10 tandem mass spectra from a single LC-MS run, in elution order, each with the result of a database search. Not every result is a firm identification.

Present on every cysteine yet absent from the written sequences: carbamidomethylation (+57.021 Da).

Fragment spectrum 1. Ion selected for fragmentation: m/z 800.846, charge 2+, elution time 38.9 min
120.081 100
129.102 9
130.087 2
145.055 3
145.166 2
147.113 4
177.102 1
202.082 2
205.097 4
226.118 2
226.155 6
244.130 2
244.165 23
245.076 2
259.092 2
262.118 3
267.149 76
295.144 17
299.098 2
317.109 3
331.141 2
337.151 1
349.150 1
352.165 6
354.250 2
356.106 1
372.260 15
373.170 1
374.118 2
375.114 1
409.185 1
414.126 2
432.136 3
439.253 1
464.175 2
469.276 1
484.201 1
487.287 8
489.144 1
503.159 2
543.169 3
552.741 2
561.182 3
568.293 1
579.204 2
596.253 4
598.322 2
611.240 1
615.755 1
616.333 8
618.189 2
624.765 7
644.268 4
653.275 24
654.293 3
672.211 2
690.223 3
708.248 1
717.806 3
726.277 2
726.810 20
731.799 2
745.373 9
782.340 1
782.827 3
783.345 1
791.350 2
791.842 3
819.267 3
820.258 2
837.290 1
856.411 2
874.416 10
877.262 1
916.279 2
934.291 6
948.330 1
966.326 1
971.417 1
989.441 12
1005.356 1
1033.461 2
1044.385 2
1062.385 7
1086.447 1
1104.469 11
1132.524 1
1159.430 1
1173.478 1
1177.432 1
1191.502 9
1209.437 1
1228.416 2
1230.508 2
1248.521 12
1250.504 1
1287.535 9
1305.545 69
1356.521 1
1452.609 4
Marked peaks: 147.113 y1, 244.165 y2, 372.260 y3, 487.287 y4, 616.333 y5, 745.373 y6, 874.416 y7, 989.441 y8, 1104.469 y9, 552.741 y9++, 1191.502 y10, 596.253 y10++, 1248.521 y11, 624.765 y11++, 1305.545 y12, 653.275 y12++, 1452.609 y13, 726.810 y13++, 295.144 b2, 352.165 b3, 409.185 b4, 611.240 b6, 726.277 b7, 1356.521 b12, 129.102 y1-H2O, 130.087 y1-NH3, 226.155 y2-H2O, 354.250 y3-H2O, 469.276 y4-H2O, 598.322 y5-H2O, 856.411 y7-H2O, 1230.508 y11-H2O, 615.755 y11-H2O++, 1287.535 y12-H2O, 644.268 y12-H2O++, 717.806 y13-H2O++, 267.149 a2, 177.102 int. FG-CO, 202.082 int. GGS, 205.097 int. FG, 244.130 int. DK, 245.076 int. DE, 259.092 int. EE, 262.118 int. FGG, 317.109 int. GGSD, 349.150 int. FGGS, 356.106 int. DEE-H2O, 373.170 int. EDK, 374.118 int. DEE, 375.114 int. GSDD, 489.144 int. DDEE, 503.159 int. DEEE, 120.081 imm F
Suggested sequence: FFGGSDDEEEDKPK as its M+1 isotope
Probability correct: 0.99
Molecular formula: C69H98N16O28
Explained intensity: 85%
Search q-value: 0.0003
Protein match: LPS-assembly protein LptD central domain-containing protein (PBR_1820, D8DUR9)

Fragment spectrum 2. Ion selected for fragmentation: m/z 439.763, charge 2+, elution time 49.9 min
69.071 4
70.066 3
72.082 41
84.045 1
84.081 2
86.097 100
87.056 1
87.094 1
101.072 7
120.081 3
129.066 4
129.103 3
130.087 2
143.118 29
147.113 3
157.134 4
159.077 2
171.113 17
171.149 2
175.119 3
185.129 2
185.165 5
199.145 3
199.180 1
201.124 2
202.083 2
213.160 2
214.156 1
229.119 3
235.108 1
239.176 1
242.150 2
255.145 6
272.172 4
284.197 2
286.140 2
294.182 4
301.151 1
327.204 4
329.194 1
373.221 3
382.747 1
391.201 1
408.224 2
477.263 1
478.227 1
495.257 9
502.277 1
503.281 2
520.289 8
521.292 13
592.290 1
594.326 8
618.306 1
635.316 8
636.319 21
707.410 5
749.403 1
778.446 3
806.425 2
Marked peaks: 147.113 y1, 294.182 y2, 408.224 y3, 495.257 y4, 594.326 y5, 707.410 y6, 778.446 y7, 171.113 b2, 284.197 b3, 129.103 y1-H2O, 130.087 y1-NH3, 391.201 y3-NH3, 478.227 y4-NH3, 143.118 a2, 157.134 int. AI-CO, 185.129 int. AI, 185.165 int. IV-CO, 202.083 int. SN, 213.160 int. IV, 301.151 int. VSN, 72.082 imm V, 84.081 imm K-NH3, 86.097 imm L/I, 87.056 imm N, 120.081 imm F
Suggested sequence: VAIVSNFK as its M+1 isotope
Probability correct: 0.99
Molecular formula: C41H68N10O11
Explained intensity: 67%
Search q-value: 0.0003
Protein match: Putative lipoprotein (PBR_1205, D8DZ94)

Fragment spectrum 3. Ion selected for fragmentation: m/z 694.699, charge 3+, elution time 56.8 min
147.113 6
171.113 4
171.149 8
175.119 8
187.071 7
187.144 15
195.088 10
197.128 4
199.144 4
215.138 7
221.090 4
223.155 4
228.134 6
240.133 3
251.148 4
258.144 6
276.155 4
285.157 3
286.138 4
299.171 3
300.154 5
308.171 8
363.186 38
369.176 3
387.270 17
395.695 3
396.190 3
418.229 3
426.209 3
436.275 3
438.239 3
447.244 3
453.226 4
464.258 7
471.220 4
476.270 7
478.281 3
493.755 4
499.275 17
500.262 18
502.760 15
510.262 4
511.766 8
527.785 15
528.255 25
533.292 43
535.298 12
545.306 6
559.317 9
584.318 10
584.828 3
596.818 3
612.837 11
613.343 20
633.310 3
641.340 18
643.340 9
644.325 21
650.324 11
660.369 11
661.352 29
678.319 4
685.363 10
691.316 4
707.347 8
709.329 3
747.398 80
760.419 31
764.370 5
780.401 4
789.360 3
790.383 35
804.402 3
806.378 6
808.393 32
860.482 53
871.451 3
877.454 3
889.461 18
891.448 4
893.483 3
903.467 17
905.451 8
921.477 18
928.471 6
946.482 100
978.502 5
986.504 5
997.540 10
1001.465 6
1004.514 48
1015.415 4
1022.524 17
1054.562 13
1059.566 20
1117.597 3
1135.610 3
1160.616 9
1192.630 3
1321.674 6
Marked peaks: 147.113 y1, 276.155 y2, 363.186 y3, 476.270 y4, 533.292 y5, 661.352 y6, 760.419 y7, 889.461 y8, 946.482 y9, 1059.566 y10, 1160.616 y11, 199.144 b2, 464.258 b4, 535.298 b5, 650.324 b6, 707.347 b7, 808.393 b8, 921.477 b9, 1022.524 b10, 511.766 b10++, 1135.610 b11, 1192.630 b12, 596.818 b12++, 1321.674 b13, 903.467 b18++, 258.144 y2-H2O, 643.340 y6-H2O, 644.325 y6-NH3, 871.451 y8-H2O, 928.471 y9-H2O, 790.383 b8-H2O, 395.695 b8-H2O++, 396.190 b8-NH3++, 1004.514 b10-H2O, 502.760 b10-H2O++, 1117.597 b11-H2O, 171.149 a2, 780.401 a8, 893.483 a9, 171.113 int. LG, 187.071 int. AD, 187.144 int. TL-CO, 197.128 int. TL-H2O, 215.138 int. TL, 228.134 int. VQ, 285.157 int. VQG, 286.138 int. GEV, 299.171 int. QGI, 300.154 int. LGE
Suggested sequence: VVQHADGTLTLGEVQGISEK as its M+1 isotope
Probability correct: 0.99
Molecular formula: C89H149N25O32
Explained intensity: 58%
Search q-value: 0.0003
Protein match: beta-fructofuranosidase (PBR_2403, D8DUL0)

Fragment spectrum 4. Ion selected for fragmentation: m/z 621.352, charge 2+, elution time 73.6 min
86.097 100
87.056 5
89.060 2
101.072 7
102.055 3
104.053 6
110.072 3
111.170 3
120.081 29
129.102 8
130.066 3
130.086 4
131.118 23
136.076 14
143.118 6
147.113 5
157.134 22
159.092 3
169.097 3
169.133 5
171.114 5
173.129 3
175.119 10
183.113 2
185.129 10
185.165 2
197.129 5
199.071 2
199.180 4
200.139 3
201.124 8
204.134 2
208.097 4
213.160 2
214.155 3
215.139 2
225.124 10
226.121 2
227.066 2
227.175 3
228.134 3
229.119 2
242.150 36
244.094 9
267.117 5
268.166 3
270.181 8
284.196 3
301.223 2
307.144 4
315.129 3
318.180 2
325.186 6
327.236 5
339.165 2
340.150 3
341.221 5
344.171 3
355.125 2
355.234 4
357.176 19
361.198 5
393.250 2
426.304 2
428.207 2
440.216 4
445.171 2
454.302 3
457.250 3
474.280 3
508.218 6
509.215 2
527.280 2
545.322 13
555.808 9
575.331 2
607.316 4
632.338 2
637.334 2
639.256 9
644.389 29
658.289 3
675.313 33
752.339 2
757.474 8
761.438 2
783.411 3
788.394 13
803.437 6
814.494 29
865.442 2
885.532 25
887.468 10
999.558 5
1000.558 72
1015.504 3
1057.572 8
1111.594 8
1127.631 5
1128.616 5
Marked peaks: 175.119 y1, 361.198 y2, 474.280 y3, 545.322 y4, 644.389 y5, 757.474 y6, 814.494 y7, 885.532 y8, 1000.558 y9, 1128.616 y10, 242.150 b2, 357.176 b3, 344.171 y2-NH3, 457.250 y3-NH3, 1111.594 y10-NH3, 555.808 y10-H2O++, 225.124 b2-NH3, 339.165 b3-H2O, 340.150 b3-NH3, 214.155 a2, 143.118 int. GI-CO, 157.134 int. AL-CO, 171.114 int. GI, 185.129 int. AL, 185.165 int. IV-CO, 213.160 int. IV, 244.094 int. QD, 270.181 int. GIV, 284.196 int. IVA, 315.129 int. QDA, 341.221 int. AGIV, 86.097 imm L/I, 101.072 imm Q, 159.092 imm W
Suggested sequence: LQDAGIVALWR
Probability correct: 0.99
Molecular formula: C57H92N16O15
Explained intensity: 59%
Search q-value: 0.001
Protein match: B-1,4-endoglucanase (PBR_0368, D8DY19)

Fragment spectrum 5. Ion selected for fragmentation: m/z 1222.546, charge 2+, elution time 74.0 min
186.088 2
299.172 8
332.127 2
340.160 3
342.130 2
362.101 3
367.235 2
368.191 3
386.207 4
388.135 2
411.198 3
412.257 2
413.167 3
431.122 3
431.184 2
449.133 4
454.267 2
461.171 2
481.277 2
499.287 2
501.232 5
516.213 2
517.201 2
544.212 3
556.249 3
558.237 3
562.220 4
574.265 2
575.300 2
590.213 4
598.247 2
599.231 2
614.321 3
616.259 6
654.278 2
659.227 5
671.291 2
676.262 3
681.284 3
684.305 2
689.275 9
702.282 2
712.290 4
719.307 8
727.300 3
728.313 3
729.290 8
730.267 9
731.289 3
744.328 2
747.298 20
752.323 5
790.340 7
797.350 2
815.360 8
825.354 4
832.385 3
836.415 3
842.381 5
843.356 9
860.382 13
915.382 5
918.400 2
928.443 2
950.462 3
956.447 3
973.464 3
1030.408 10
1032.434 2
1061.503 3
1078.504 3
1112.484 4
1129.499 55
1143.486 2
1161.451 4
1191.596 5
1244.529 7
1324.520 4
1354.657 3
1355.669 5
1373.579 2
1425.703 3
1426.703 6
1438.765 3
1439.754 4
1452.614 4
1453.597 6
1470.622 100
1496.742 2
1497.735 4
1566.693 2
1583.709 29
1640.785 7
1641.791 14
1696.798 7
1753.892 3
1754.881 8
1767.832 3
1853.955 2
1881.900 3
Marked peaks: 556.249 y4, 719.307 y5, 790.340 y6, 918.400 y7, 1032.434 y8, 1129.499 y9, 1244.529 y10, 1373.579 y11, 1470.622 y12, 1583.709 y13, 1696.798 y14, 1767.832 y15, 362.101 b3, 449.133 b4, 562.220 b5, 676.262 b6, 747.298 b7, 860.382 b8, 973.464 b9, 702.282 y5-NH3, 1112.484 y9-NH3, 1452.614 y12-H2O, 1453.597 y12-NH3, 727.300 y12-NH3++, 1566.693 y13-NH3, 431.122 b4-H2O, 544.212 b5-H2O, 659.227 b6-NH3, 729.290 b7-H2O, 730.267 b7-NH3, 842.381 b8-H2O, 843.356 b8-NH3, 956.447 b9-NH3, 832.385 a8, 186.088 int. NA, 299.172 int. LNA, 340.160 int. PNQ, 342.130 int. PED, 386.207 int. SLNA, 411.198 int. PNQA, 412.257 int. LNAI, 574.265 int. PNQAY, 681.284 int. PEDPNQ
Suggested sequence: MDDSLNAIIPEDPNQAYDMYK as its M+1 isotope
Probability correct: 0.99
Molecular formula: C105H159N25O38S2
Explained intensity: 64%
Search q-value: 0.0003
Protein match: Propionyl-CoA carboxylase beta chain (PBR_1932, D8DWA4)

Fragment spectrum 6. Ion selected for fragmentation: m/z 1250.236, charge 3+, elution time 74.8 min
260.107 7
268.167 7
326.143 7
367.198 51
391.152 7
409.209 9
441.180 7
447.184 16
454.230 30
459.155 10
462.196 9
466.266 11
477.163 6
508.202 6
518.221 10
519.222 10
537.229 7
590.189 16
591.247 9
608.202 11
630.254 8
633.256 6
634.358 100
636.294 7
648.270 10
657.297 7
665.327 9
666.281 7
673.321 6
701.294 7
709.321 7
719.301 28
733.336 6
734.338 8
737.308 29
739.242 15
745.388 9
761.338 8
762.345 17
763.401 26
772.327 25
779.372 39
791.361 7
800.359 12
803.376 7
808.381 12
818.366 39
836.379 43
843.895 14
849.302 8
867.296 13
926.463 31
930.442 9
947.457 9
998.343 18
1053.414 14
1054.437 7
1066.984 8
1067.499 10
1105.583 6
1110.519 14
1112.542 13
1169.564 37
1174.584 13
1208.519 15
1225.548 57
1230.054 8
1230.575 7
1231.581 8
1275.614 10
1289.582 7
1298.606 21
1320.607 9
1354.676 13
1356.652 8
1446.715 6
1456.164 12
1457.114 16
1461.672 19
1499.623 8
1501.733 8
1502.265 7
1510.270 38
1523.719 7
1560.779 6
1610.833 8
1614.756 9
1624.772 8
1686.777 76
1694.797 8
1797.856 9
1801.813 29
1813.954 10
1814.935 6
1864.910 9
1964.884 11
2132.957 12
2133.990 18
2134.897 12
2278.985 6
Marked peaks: 367.198 y3, 466.266 y4, 634.358 y6, 763.401 y7, 926.463 y8, 1112.542 y9, 1169.564 y10, 1298.606 y11, 1461.672 y12, 1686.777 y14, 843.895 y14++, 1801.813 y15, 1964.884 y16, 2132.957 y18, 1066.984 y18++, 1456.164 y25++, 508.202 b5, 666.281 b7, 737.308 b8, 836.379 b9, 1174.584 b12, 1614.756 b16, 745.388 y7-H2O, 591.247 b6-H2O, 648.270 b7-H2O, 719.301 b8-H2O, 818.366 b9-H2O, 808.381 a9, 268.167 int. AVP, 454.230 int. PQID, 518.221 int. PQYE, 657.297 int. PNNPAY, 665.327 int. PQIDPN, 519.222 int. PQYE 13C
Suggested sequence: EASGYTGAVPQIDPNNPAYDPQYEGWYEPAVYGK as its M+2 isotope
Probability correct: 0.95
Molecular formula: C171H236N40O56
Explained intensity: 51%
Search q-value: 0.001
Protein match: Putative lipoprotein (PBR_0910, D8DVB0)

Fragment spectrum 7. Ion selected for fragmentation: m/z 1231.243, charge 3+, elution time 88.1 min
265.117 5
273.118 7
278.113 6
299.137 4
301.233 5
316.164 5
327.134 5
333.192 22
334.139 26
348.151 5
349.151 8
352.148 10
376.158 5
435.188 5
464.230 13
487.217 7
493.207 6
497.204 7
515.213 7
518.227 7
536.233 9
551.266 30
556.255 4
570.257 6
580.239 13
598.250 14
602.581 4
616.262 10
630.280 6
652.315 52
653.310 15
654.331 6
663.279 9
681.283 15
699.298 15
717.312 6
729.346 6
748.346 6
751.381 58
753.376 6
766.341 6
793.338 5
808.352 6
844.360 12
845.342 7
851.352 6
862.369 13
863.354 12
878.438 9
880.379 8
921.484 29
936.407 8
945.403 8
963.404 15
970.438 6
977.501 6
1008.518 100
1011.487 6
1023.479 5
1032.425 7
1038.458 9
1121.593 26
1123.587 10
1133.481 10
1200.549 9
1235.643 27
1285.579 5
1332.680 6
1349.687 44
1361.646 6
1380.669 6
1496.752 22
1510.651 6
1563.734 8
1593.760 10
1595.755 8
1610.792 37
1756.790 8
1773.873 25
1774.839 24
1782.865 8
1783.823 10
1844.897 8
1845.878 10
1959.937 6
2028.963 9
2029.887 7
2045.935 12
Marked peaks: 333.192 y2, 464.230 y3, 551.266 y4, 652.315 y5, 751.381 y6, 921.484 y8, 1008.518 y9, 1121.593 y10, 1235.643 y11, 1349.687 y12, 1496.752 y13, 1610.792 y14, 1773.873 y15, 1844.897 y16, 2045.935 y18, 1023.479 y18++, 352.148 b3, 515.213 b4, 616.262 b5, 717.312 b6, 880.379 b7, 316.164 y2-NH3, 1332.680 y12-NH3, 1593.760 y14-NH3, 878.438 y15-H2O++, 2028.963 y18-NH3, 334.139 b3-H2O, 497.204 b4-H2O, 598.250 b5-H2O, 699.298 b6-H2O, 862.369 b7-H2O, 963.404 b8-H2O, 487.217 a4, 265.117 int. YT, 273.118 int. SNA, 278.113 int. YN, 299.137 int. YY-CO, 327.134 int. YY, 349.151 int. NAY, 376.158 int. NFN
Suggested sequence: TSYYTTYTSTSTSTVSNAYNFNNISGIVTSMWK as its M+2 isotope
Probability correct: 0.95
Molecular formula: C163H241N39O57S
Explained intensity: 66%
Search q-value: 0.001
Protein match: Putative lipoprotein (PBR_1938, D8DWB0)

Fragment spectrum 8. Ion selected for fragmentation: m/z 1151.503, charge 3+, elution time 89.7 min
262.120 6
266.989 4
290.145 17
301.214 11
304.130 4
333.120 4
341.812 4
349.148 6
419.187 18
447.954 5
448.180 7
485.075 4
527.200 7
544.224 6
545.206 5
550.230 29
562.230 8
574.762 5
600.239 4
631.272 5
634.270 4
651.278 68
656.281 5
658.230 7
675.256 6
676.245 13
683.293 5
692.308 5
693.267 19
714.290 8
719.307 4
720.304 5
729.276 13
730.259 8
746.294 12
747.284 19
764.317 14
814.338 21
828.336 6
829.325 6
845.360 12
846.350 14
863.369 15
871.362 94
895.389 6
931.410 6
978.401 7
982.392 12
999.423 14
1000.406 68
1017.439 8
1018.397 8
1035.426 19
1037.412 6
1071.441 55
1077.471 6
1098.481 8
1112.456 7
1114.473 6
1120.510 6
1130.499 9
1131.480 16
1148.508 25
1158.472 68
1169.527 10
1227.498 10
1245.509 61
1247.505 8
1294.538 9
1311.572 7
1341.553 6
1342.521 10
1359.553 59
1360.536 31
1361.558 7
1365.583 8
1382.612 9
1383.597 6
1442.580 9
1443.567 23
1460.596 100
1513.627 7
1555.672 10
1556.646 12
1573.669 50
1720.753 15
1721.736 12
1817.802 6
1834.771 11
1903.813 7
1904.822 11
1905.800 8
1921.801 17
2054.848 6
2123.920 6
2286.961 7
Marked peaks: 290.145 y2, 419.187 y3, 550.230 y4, 651.278 y5, 814.338 y6, 871.362 y7, 1000.406 y8, 1071.441 y9, 1158.472 y10, 1245.509 y11, 1359.553 y12, 1460.596 y13, 1573.669 y14, 1720.753 y15, 1834.771 y16, 1921.801 y17, 1294.538 y23++, 448.180 b4, 562.230 b5, 693.267 b6, 764.317 b7, 863.369 b8, 978.401 b9, 1035.426 b10, 1148.508 b11, 1311.572 b12, 1382.612 b13, 982.392 y8-H2O, 1227.498 y11-H2O, 1341.553 y12-H2O, 1342.521 y12-NH3, 1442.580 y13-H2O, 1443.567 y13-NH3, 1555.672 y14-H2O, 1556.646 y14-NH3, 1903.813 y17-H2O, 1904.822 y17-NH3, 544.224 b5-H2O, 545.206 b5-NH3, 675.256 b6-H2O, 676.245 b6-NH3, 746.294 b7-H2O, 747.284 b7-NH3, 845.360 b8-H2O, 846.350 b8-NH3, 1018.397 b10-NH3, 1130.499 b11-H2O, 1131.480 b11-NH3, 1365.583 b13-NH3, 1120.510 a11, 262.120 int. NF, 349.148 int. SNF
Suggested sequence: TMNTNMAVDGIYAM[Oxidation]SNFLTNSSAEGYTMEDR as its M+2 isotope
Probability correct: 0.90
Molecular formula: C142H220N38O54S4
Explained intensity: 79%
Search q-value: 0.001
Protein match: Putative RagA protein (PBR_0001, D8DXH1)

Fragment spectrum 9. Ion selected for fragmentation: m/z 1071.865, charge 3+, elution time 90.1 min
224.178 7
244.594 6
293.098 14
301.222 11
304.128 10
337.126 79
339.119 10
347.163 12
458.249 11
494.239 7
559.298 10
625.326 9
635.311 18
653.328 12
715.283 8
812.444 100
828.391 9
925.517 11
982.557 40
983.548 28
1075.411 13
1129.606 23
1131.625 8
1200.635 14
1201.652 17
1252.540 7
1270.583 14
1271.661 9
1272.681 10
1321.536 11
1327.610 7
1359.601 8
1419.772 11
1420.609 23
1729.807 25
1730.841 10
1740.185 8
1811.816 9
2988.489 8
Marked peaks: 458.249 y3, 559.298 y4, 812.444 y7, 925.517 y8, 982.557 y9, 1129.606 y10, 1200.635 y11, 653.328 b6, 304.128 b3-H2O, 635.311 b6-H2O
Suggested sequence: GYTIAFPQEGENNGVGSAFAAFGLPGVTPWR as its M+3 isotope
Probability correct: 0.75
Also possible: GYTIAFPQEGENN[Deamidated]GVGSAFAAFGLPGVTPWR as its M+2 isotope (0.10); other (0.15)
Deamidation and a 13C precursor both add about 1 Da.
Protein match: Alpha-glucosidase (PBR_1636, D8DVM9)

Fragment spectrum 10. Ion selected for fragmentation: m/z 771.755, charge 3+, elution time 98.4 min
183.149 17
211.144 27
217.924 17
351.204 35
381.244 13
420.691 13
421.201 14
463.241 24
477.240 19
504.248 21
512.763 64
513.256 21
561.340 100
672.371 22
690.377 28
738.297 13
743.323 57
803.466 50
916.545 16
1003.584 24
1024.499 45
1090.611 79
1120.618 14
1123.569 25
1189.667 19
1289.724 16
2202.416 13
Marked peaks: 351.204 y3, 561.340 y5, 690.377 y6, 803.466 y7, 916.545 y8, 1003.584 y9, 1090.611 y10, 1189.667 y11, 743.323 b7, 420.691 b8++, 477.240 b9++, 1024.499 b10, 512.763 b10++, 1123.569 b11, 672.371 y6-H2O, 504.248 b10-NH3++, 183.149 int. PL-CO, 211.144 int. PL
Suggested sequence: GVDDKNNPLAVVSSLIEPLFGK as its M+1 isotope
Probability correct: 0.99
Molecular formula: C104H170N26O33
Explained intensity: 82%
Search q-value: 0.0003
Protein match: Uncharacterized protein (PBR_2189, D8DWW1)

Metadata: The biological material was derived from Segatella baroniae B14. Sample details: strain: B14; material: cells; medium: M2-B. The digesting enzyme was trypsin. Instrument: Q Exactive HF (fragmentation by HCD).